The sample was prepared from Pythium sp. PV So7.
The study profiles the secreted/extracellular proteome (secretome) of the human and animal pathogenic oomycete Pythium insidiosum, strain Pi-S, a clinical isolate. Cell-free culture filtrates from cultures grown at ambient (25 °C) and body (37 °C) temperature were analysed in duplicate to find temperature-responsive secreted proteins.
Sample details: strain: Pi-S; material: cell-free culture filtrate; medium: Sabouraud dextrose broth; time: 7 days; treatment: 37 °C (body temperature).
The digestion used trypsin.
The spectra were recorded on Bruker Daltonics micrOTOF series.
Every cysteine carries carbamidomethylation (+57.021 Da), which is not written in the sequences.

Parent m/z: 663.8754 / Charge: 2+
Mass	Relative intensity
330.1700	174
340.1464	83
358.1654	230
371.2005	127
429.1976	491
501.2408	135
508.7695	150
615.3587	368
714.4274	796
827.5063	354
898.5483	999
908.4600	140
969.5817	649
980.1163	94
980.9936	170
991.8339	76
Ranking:
1. [Acetyl]-SDIAAIVNLVNR [very likely, 90%]
Modifications: acetylation on the N-terminus; Chemical formula: C57H99N17O19; Monoisotopic mass: 1325.7303 Da; Backbone bonds with an ion: 5 of 11; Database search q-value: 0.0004; From protein: SnoaL-like domain-containing protein (P43SY_002119, A0AAD5MAM6); Position in protein: 2-13; Neutral mass: 1325.736 Da; Order taken from the database: S1-I3, N8-R12
Peak assignments: a3 = 330.1700, b3-H2O = 340.1464, b3 = 358.1654, y3-NH3 = 371.2005, b4 = 429.1976, y5 = 615.3587, y6 = 714.4274, y7 = 827.5063, y8 = 898.5483, y9 = 969.5817